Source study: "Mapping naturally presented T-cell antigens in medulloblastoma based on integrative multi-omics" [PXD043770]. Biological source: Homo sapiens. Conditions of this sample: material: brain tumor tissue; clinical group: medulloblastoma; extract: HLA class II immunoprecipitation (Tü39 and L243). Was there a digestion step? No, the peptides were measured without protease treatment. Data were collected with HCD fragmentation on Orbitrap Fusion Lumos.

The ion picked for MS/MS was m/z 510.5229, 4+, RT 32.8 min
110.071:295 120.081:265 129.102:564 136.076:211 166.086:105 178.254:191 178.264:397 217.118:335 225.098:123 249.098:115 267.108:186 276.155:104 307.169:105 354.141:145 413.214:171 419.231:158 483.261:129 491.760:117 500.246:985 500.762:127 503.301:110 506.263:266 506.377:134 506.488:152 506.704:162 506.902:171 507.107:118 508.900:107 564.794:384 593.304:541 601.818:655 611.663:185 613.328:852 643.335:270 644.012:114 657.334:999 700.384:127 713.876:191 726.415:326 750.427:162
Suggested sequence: LERTIHSYQGQIISHEK (confidence 99%)
PTMs: none
Chemical formula: C89H143N27O28
Theoretical neutral mass: 2038.0596 Da
Precursor error: +1.4 ppm
Intensity explained: 67%
Cleavages seen: 10 of 16
From protein: Melanoma inhibitory activity protein 2 (MIA2, Q96PC5)
Species: Homo sapiens
Order not fixed by the main ion series: L1-H6, E16-K17
Fragment annotation: 110.071 is Imm-H | 129.102 is y1-H2O | 136.076 is Imm-Y | 225.098 is internal HS | 249.098 is internal HE-H2O | 267.108 is internal HE | 276.155 is y2 | 307.169 is y5(2+) | 354.141 is internal SHE | 413.214 is y3 | 419.231 is b7(2+) | 483.261 is b4-NH3 | 491.760 is b8-H2O(2+) | 500.246 is y4 | 500.762 is b8(2+) | 506.263 is prec-NH3(4+) | 564.794 is b9(2+) | 593.304 is b10(2+) | 613.328 is y5 | 657.334 is b11(2+) | 713.876 is b12(2+) | 726.415 is y6 | 750.427 is b6